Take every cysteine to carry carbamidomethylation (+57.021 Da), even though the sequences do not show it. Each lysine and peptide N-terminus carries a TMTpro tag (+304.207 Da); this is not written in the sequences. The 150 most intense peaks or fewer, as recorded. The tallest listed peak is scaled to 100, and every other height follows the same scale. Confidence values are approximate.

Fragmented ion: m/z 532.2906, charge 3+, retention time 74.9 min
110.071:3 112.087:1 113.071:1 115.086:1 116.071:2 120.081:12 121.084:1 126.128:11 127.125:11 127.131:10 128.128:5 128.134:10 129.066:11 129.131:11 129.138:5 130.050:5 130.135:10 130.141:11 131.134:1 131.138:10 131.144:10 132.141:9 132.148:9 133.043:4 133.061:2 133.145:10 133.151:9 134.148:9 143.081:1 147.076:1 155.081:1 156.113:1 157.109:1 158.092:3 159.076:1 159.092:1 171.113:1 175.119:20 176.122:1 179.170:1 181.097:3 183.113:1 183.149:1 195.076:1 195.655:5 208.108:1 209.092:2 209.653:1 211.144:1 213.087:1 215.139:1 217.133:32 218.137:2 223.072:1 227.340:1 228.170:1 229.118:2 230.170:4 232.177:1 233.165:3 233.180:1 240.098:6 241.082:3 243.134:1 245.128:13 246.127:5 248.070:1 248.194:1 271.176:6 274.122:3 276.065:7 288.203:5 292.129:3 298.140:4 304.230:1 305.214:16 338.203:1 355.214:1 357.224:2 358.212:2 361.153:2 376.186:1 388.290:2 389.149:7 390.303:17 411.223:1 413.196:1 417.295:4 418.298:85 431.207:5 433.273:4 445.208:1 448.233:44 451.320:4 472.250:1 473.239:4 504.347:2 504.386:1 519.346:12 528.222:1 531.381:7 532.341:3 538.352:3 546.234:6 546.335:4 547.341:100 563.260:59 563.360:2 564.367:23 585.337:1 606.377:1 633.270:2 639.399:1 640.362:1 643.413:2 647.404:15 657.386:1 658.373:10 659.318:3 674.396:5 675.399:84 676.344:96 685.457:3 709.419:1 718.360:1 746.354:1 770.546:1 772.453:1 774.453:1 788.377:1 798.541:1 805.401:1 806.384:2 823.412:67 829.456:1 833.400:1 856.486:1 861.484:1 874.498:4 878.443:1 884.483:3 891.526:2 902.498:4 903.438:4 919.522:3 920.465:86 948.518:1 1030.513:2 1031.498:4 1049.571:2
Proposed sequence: LEQPFIDCIR
Reliability: confident, 99%
Could also be: none close
Modifications: only the fixed ones | Formula: C65[13C]7H116N16[15N]2O20S | Monoisotopic mass: 1593.8510 Da | Intensity explained: 85% | Backbone bonds with an ion: 9 of 9 | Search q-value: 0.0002 | Protein match: Prolyl endopeptidase-like (Prepl, Q5HZA6) | Position in protein: 152-161 | Precursor neutral mass: 1593.850 Da
What each peak is: 112.09 -> imm R-NH3, 120.08 -> imm F, 121.08 -> imm F iso1, 126.13 -> tag reporter, 127.13 -> tag reporter, 127.13 -> tag reporter, 128.13 -> tag reporter, 128.13 -> tag reporter, 129.13 -> tag reporter, 129.14 -> tag reporter, 130.14 -> tag reporter, 130.14 -> tag reporter, 131.13 -> tag reporter, 131.14 -> tag reporter, 131.14 -> tag reporter, 132.14 -> tag reporter, 132.15 -> tag reporter, 133.04 -> imm C(cam), 133.15 -> tag reporter, 133.15 -> tag reporter, 134.15 -> tag reporter, 157.11 -> y1-H2O, 158.09 -> y1-NH3, 175.12 -> y1, 176.12 -> y1 iso1, 217.13 -> internal-PF-CO, 218.14 -> internal-PF-CO iso1, 229.12 -> internal-ID, 245.13 -> internal-PF, 246.13 -> internal-CI-CO, 248.07 -> internal-DC-CO, 271.18 -> y2-NH3, 274.12 -> internal-CI, 276.07 -> internal-DC, 288.20 -> y2, 305.21 -> tag ion, 358.21 -> internal-PFI, 376.19 -> internal-FID, 389.15 -> internal-IDC, 390.30 -> a1, 418.30 -> b1, 431.21 -> y3-NH3, 448.23 -> y3, 473.24 -> internal-PFID, 519.35 -> a2, 546.23 -> y4-NH3, 547.34 -> b2, 563.26 -> y4, 633.27 -> internal-PFIDC, 647.40 -> a3, 657.39 -> b3-H2O, 658.37 -> b3-NH3, 659.32 -> y5-NH3, 675.40 -> b3, 676.34 -> y5, 746.35 -> internal-PFIDCI, 772.45 -> b4, 805.40 -> y6-H2O, 806.38 -> y6-NH3, 823.41 -> y6, 891.53 -> a5, 902.50 -> b5-NH3, 903.44 -> y7-NH3, 919.52 -> b5, 920.47 -> y7, 1030.51 -> y8-H2O, 1031.50 -> y8-NH3

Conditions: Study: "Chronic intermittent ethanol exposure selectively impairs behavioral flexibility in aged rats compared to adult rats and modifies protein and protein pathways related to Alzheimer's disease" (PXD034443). Species of origin: Rattus norvegicus. Sample conditions: material: hippocampus; time: young adult (8 weeks old at start); tmt mix: ethanol gavage and water gavage rats; fraction: 24. Digestion enzyme: trypsin. Recorded on Q Exactive HF.